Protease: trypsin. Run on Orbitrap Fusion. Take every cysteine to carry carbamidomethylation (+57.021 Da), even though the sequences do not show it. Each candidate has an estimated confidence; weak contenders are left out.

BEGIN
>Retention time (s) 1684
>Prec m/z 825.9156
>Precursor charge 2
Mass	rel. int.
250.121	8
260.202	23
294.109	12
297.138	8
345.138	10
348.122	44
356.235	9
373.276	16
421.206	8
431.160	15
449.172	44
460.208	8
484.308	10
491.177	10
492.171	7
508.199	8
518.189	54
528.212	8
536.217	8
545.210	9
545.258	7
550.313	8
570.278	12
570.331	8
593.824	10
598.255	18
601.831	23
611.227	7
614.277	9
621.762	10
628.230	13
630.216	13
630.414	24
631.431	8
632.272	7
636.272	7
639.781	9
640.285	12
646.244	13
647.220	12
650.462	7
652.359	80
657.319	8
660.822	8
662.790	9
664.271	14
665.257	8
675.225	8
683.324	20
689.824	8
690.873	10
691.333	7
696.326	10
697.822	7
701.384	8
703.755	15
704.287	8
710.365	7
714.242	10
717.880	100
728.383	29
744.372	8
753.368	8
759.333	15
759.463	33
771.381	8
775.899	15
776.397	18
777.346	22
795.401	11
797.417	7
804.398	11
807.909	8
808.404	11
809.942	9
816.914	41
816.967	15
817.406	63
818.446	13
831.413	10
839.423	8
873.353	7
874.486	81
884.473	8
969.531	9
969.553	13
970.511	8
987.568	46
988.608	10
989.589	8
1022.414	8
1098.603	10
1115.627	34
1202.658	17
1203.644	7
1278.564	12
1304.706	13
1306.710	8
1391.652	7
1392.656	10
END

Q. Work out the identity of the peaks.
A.
260.202,y2
348.122,b3
373.276,y3
431.160,b4-H2O
449.172,b4
484.308,y4-H2O
518.189,b5-H2O
601.831,y10(2+)
630.414,y5
639.781,b11(2+)
640.285,b11(2+) M+1
646.244,b6-H2O
652.359,y11(2+)
664.271,b6
696.326,b12(2+)
717.880,y12(2+)
759.333,b7-H2O
759.463,y6
777.346,b7
816.914,p-H2O(2+)
817.406,p-NH3(2+)
874.486,y7
969.553,y8-H2O
987.568,y8
1098.603,y9-NH3
1115.627,y9
1202.658,y10
1278.564,b11
1391.652,b12
1392.656,b12 M+1

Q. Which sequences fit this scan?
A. TDMTSQLDEKELLK - firm

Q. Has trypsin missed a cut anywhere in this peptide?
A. Missed cleavages: 1; C-terminal to K10.

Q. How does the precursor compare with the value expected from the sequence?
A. Since the calculated m/z is 825.9164, the error works out to -0.9 ppm.

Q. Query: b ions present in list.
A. b3, b4, b6, b7, b11 and b12.